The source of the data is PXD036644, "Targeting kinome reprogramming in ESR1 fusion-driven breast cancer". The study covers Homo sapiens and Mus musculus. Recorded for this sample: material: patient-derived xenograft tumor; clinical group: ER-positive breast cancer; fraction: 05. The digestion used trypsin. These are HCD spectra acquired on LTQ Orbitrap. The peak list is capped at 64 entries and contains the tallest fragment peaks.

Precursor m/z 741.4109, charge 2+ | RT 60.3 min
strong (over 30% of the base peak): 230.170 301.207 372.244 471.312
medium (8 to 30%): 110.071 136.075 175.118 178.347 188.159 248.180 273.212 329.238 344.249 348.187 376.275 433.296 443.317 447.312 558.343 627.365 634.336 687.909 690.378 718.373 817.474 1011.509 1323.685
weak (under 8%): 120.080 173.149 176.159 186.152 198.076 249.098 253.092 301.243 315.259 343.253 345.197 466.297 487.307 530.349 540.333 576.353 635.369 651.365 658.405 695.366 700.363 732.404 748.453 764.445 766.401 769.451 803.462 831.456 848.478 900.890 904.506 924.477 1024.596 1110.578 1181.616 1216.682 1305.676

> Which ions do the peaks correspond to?
y1 376.275, y2 433.296, y3 651.365, y4 764.445, y5 924.477, y6 1011.509, y7 1110.578, y8 1181.616, b1 301.207, b2 372.244, b3 471.312, b4 558.343, b5 718.373, b6 831.456, y3-NH3 634.336, b4-H2O 540.333, b5-H2O 700.363, a1 273.212, a2 344.249, a3 443.317, a4 530.349, a5 690.378, a6 803.462, parent-H2O²⁺ 732.404, cleaved tag 230.170

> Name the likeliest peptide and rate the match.
* [TMT6plex]-AAVSC[Carbamidomethyl]LW[Dioxidation]GK[TMT6plex] (confidence 90%)

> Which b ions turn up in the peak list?
b1, b2, b3, b4, b5 and b6.

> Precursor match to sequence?
Calculated m/z 741.4130 implies an error of -2.8 ppm.